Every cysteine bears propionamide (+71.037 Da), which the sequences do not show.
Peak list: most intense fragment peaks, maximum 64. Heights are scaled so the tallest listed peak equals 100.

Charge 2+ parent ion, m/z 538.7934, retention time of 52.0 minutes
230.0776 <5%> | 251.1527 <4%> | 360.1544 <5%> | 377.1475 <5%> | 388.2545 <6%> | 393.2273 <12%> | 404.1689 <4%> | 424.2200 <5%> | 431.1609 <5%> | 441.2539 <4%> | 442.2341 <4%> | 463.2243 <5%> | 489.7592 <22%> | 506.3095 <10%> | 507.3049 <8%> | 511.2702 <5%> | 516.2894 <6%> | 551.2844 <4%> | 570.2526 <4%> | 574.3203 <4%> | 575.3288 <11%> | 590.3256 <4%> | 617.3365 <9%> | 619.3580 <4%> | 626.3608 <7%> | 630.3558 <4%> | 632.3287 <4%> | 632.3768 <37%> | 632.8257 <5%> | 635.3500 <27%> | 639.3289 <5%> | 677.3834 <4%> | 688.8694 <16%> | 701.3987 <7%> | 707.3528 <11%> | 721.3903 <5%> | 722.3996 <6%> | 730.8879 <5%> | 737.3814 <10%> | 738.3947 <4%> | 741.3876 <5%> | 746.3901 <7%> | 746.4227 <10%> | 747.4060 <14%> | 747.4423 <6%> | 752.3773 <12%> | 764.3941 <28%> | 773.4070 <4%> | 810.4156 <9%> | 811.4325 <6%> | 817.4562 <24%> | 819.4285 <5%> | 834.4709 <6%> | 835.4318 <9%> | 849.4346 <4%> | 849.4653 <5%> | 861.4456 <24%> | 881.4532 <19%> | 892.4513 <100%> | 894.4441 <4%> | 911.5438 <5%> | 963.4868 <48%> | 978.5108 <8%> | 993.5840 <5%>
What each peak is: 393.2273 y3+; 506.3095 y4+; 635.3500 y5+; 764.3941 y6+; 835.4318 y7+; 892.4513 y8+; 963.4868 y9+; 442.2341 b5+; 617.3365 y5-H2O+; 746.3901 y6-H2O+; 424.2200 b5-H2O+
Match: LAGAEELFAR
Reliability: 99%
Elemental formula: C48H77N13O15
Mass error: +5.6 ppm
Share of listed intensity explained: 38%
From protein: Clathrin heavy chain 1 (CLTC, Q00610)
Residues: 357-366
Organism: Homo sapiens
Peptide ends: one end was not made by the enzyme

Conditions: Species of origin: Homo sapiens. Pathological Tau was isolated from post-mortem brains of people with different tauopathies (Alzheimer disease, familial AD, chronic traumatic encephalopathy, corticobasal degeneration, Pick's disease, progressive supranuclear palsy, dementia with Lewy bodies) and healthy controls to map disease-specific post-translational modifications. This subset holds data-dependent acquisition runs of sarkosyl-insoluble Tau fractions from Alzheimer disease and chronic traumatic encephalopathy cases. Sample conditions: material: cerebral cortex; clinical group: Alzheimer disease; extract: sarkosyl-insoluble fraction. The digesting enzyme was trypsin. Instrument for these spectra: timsTOF Pro.